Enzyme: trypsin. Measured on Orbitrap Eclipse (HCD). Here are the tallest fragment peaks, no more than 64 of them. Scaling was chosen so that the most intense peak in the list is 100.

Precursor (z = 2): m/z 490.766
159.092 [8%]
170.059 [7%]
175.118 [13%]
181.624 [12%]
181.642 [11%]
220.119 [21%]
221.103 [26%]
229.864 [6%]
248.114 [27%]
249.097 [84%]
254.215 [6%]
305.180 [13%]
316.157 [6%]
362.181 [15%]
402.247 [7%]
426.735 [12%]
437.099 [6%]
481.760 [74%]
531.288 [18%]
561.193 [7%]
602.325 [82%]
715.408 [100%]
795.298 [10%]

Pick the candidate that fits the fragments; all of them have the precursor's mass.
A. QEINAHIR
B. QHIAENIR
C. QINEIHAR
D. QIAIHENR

Final answer: B, QHIAENIR.

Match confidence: 0.99
Fragment ions:
175.12: y_1
248.11: b_2-H2O
249.10: b_2-NH3
362.18: b_3-NH3
402.25: y_3
426.74: y_7²⁺
481.76: precursor-H2O²⁺
531.29: y_4
602.33: y_5
715.41: y_6